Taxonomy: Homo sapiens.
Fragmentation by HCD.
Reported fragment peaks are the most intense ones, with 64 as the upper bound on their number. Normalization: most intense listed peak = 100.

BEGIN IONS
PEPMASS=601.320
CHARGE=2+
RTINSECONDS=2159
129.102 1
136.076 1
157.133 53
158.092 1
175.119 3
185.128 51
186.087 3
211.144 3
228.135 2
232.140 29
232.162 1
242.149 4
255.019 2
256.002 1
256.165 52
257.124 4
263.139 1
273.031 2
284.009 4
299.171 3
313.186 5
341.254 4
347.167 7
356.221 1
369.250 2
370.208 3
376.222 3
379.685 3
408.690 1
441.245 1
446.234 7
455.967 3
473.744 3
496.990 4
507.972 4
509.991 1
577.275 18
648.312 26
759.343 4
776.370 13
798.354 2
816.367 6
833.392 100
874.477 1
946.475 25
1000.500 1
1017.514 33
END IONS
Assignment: AIAIGQAMVDGR
Assignment confidence: 99%
Mods: none | Theoretical neutral mass: 1200.6285 Da | Species: Homo sapiens | Residues the ladder does not order: A1-I2
Fragment annotation: 157.133 [a2], 158.092 [y1-NH3], 175.119 [y1], 185.128 [b2], 186.087 [internal GQ], 232.140 [y2], 242.149 [internal AIG], 256.165 [b3], 257.124 [internal GQA], 299.171 [internal IGQ], 341.254 [a4], 347.167 [y3], 369.250 [b4], 370.208 [internal AIGQ], 379.685 [y7-H2O++], 408.690 [y8-NH3++], 446.234 [y4], 473.744 [y9++], 577.275 [y5], 648.312 [y6], 759.343 [y7-NH3], 776.370 [y7], 816.367 [y8-NH3], 833.392 [y8], 946.475 [y9], 1017.514 [y10]